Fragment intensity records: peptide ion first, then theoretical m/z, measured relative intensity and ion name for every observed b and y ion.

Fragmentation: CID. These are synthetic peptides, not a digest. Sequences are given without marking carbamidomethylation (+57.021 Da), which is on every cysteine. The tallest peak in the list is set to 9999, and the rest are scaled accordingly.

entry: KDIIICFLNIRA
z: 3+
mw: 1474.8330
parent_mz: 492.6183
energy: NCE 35
peaks:
  179.110: 9  # b3^2+
  180.124: 3  # y3^2+
  237.145: 358  # y4^2+
  244.129: 129  # b2
  246.156: 810  # y2
  292.194: 539  # b5^2+
  293.687: 1120  # y5^2+
  357.213: 456  # b3
  359.240: 2429  # y3
  447.237: 3454  # y7^2+
  470.297: 1920  # b4
  473.283: 9999  # y4
  502.286: 3527  # b8^2+
  503.779: 1734  # y8^2+
  559.307: 1577  # b9^2+
  560.321: 645  # y9^2+
  583.381: 4218  # b5
  586.367: 4353  # y5
  615.849: 656  # b10^2+
  674.376: 121  # y11^2+
  693.900: 2710  # b11^2+
  733.436: 3584  # y6
  743.412: 2363  # b6
  890.480: 2912  # b7
  893.466: 478  # y7
  1003.565: 228  # b8
  1006.550: 44  # y8
  1117.607: 76  # b9
  1119.634: 23  # y9

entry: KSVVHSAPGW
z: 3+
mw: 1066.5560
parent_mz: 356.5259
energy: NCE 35
peaks:
  205.097: 1100  # y1
  216.134: 25  # b2
  262.119: 240  # y2
  276.169: 122  # b5^2+
  315.203: 10  # b3
  319.685: 44  # b6^2+
  355.203: 10  # b7^2+
  359.171: 16  # y3
  377.188: 3  # y7^2+
  403.730: 767  # b8^2+
  414.271: 89  # b4
  426.722: 6  # y8^2+
  430.208: 7  # y4
  432.240: 9999  # b9^2+
  470.238: 307  # y9^2+
  517.241: 9  # y5
  551.330: 18  # b5
  638.362: 5  # b6
  654.299: 1  # y6
  709.399: 69  # b7
  753.368: 3  # y7

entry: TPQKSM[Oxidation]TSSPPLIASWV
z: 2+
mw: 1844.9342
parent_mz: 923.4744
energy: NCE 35
peaks:
  304.166: 375  # y2
  327.166: 288  # b3
  391.198: 274  # y3
  439.208: 282  # b8^2+
  455.261: 316  # b4
  462.235: 537  # y4
  531.250: 128  # b10^2+
  542.293: 426  # b5
  575.319: 826  # y5
  579.777: 649  # b11^2+
  636.319: 166  # b12^2+
  688.403: 292  # y6
  689.329: 645  # b6
  692.861: 872  # b13^2+
  728.379: 1232  # b14^2+
  760.395: 435  # y14^2+
  771.895: 2106  # b15^2+
  785.456: 1159  # y7
  790.376: 1461  # b7
  824.424: 1733  # y15^2+
  864.935: 2539  # b16^2+
  872.951: 657  # y16^2+
  877.408: 3237  # b8
  882.508: 9999  # y8
  964.440: 5737  # b9
  969.540: 1625  # y9
  1056.572: 832  # y10
  1061.493: 565  # b10
  1157.620: 575  # y11
  1158.546: 458  # b11
  1271.630: 2243  # b12
  1304.656: 231  # y12
  1384.714: 3100  # b13
  1391.688: 592  # y13
  1455.751: 1308  # b14
  1519.782: 408  # y14
  1542.783: 606  # b15
  1647.841: 61  # y15

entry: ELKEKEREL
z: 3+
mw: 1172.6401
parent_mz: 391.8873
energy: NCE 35
peaks:
  132.102: 223  # y1
  243.134: 211  # b2
  261.145: 39  # y2
  273.648: 753  # y4^2+
  314.687: 148  # b5^2+
  337.695: 1647  # y5^2+
  379.208: 59  # b6^2+
  402.217: 1246  # y6^2+
  417.246: 910  # y3
  457.259: 264  # b7^2+
  466.264: 2614  # y7^2+
  500.271: 98  # b4
  521.780: 9999  # b8^2+
  522.806: 1185  # y8^2+
  546.288: 1678  # y4
  628.366: 145  # b5
  674.383: 13  # y5
  757.409: 8  # b6
  803.426: 18  # y6

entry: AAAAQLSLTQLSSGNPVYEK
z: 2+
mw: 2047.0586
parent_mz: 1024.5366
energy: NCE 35
peaks:
  413.214: 207  # b5
  439.219: 3310  # y3
  526.298: 900  # b6
  538.287: 217  # y4
  547.280: 13  # y10^2+
  611.309: 86  # y11^2+
  613.330: 500  # b7
  635.340: 6274  # y5
  718.375: 27  # y13^2+
  726.414: 1265  # b8
  749.383: 2300  # y6
  761.891: 71  # y14^2+
  806.404: 4646  # y7
  818.433: 167  # y15^2+
  827.462: 1219  # b9
  882.462: 595  # y16^2+
  893.436: 6508  # y8
  917.981: 273  # y17^2+
  953.499: 318  # y18^2+
  955.521: 2529  # b10
  980.468: 9999  # y9
  1068.605: 4934  # b11
  1093.552: 5903  # y10
  1155.637: 2259  # b12
  1221.611: 3359  # y11
  1242.669: 748  # b13
  1299.690: 938  # b14
  1322.659: 5444  # y12
  1413.733: 4575  # b15
  1435.743: 1703  # y13
  1510.786: 72  # b16
  1522.775: 2737  # y14
  1609.854: 3186  # b17
  1635.859: 908  # y15
  1763.917: 117  # y16
  1772.918: 1105  # b18
  1901.960: 486  # b19

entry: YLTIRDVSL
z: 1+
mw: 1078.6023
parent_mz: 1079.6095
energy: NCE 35
peaks:
  378.202: 1070  # b3
  433.229: 39  # y4
  491.286: 510  # b4
  589.330: 713  # y5
  647.388: 5126  # b5
  702.414: 1946  # y6
  762.414: 9999  # b6
  803.462: 1781  # y7
  861.483: 2863  # b7
  916.546: 495  # y8
  948.515: 5746  # b8

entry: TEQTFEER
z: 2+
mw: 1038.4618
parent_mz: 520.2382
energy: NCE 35
peaks:
  175.119: 406  # y1
  231.098: 4106  # b2
  290.640: 138  # y4^2+
  304.162: 1285  # y2
  341.164: 193  # y5^2+
  359.156: 1198  # b3
  405.193: 2759  # y6^2+
  433.204: 2514  # y3
  460.204: 1400  # b4
  469.714: 347  # y7^2+
  580.273: 3117  # y4
  607.272: 794  # b5
  681.320: 5937  # y5
  736.315: 384  # b6
  809.379: 9999  # y6
  865.357: 265  # b7
  938.421: 62  # y7

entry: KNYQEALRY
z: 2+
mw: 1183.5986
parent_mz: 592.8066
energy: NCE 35
peaks:
  182.081: 62  # y1
  243.145: 462  # b2
  326.177: 47  # y5^2+
  332.158: 14  # b5^2+
  338.182: 1222  # y2
  367.677: 17  # b6^2+
  390.206: 110  # y6^2+
  406.208: 537  # b3
  424.219: 44  # b7^2+
  451.266: 884  # y3
  502.270: 2651  # b8^2+
  522.303: 3332  # y4
  528.759: 79  # y8^2+
  534.267: 236  # b4
  651.346: 3549  # y5
  663.310: 616  # b5
  734.347: 341  # b6
  779.405: 3850  # y6
  847.431: 739  # b7
  942.468: 5844  # y7
  1003.532: 25  # b8
  1056.511: 9999  # y8

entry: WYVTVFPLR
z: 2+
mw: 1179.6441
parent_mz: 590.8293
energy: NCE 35
peaks:
  175.119: 120  # y1
  288.203: 303  # y2
  316.200: 28  # y5^2+
  350.150: 4279  # b2
  385.256: 1828  # y3
  416.258: 149  # y7^2+
  449.218: 3042  # b3
  497.790: 125  # y8^2+
  532.324: 9999  # y4
  550.266: 1284  # b4
  631.393: 4812  # y5
  649.334: 2956  # b5
  732.440: 6445  # y6
  796.403: 785  # b6
  831.509: 8910  # y7
  893.456: 179  # b7
  994.572: 343  # y8
  1006.540: 147  # b8